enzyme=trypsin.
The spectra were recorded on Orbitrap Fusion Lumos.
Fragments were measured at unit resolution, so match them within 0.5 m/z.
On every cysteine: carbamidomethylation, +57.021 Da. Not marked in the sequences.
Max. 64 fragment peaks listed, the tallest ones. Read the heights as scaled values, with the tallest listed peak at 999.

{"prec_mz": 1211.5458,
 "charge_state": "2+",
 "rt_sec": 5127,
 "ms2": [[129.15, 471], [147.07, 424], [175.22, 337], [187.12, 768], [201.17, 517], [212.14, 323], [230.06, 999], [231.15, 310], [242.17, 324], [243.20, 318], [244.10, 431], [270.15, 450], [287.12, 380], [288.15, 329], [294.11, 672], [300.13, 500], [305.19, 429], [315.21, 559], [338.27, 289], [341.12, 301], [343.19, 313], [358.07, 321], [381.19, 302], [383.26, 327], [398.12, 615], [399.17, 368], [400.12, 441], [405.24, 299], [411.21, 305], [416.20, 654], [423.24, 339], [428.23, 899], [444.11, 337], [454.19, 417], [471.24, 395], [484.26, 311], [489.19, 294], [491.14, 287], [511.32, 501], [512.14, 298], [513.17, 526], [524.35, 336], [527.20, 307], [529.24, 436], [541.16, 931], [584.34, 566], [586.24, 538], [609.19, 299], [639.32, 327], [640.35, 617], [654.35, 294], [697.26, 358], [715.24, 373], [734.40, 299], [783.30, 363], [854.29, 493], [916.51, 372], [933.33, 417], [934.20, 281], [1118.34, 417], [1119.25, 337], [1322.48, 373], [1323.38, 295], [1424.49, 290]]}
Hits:
- GETQINDQLTGFGQW[+31.9898]EYEFK, probability 90%
Chemical formula: C108H152N26O38; Error: +0.4 ppm; Intensity explained: 26%; Bond coverage: 10 of 19; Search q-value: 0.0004; Neutral mass: 2421.077 Da; Residues the ladder does not order: G1-E2, T3-Q4, N6-T10, G11-Q14
Fragment matches: 147.07 = y1 | 187.12 = b2 | 294.11 = y2 | 398.12 = b4-H2O | 405.24 = y3-H2O | 416.20 = b4 | 423.24 = y3 | 529.24 = b5 | 586.24 = y4 | 715.24 = y5 | 933.33 = y6 | 934.20 = y6 isotope | 1118.34 = y8 or y18^2+ | 1322.48 = y10 | 1323.38 = y10 isotope